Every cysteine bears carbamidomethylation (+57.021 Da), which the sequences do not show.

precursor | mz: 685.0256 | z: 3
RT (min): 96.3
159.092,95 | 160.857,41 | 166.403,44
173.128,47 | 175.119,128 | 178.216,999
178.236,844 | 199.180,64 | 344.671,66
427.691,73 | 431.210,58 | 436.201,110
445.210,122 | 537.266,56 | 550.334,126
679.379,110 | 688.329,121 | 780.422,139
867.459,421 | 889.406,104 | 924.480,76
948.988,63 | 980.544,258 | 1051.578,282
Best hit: GHGHWINSLALSTEYVLR
Confidence: 99%
PTMs: none; Formula: C93H141N27O26; Calculated mass: 2052.0541 Da; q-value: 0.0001; Precursor neutral mass: 2052.055 Da; Order not shown by the fragments: G1-I6, N7-S8, Y15-L17
Marked peaks: 175.119 = y1, 550.334 = y4, 679.379 = y5, 780.422 = y6, 867.459 = y7, 980.544 = y8, 1051.578 = y9, 688.329 = b6, 344.671 = b6++, 889.406 = b8, 445.210 = b8++, 537.266 = b10++, 436.201 = b8-H2O++, 159.092 = W immonium

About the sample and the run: Sample from Arabidopsis thaliana. Digestion was done with trypsin. The data were collected using HCD fragmentation.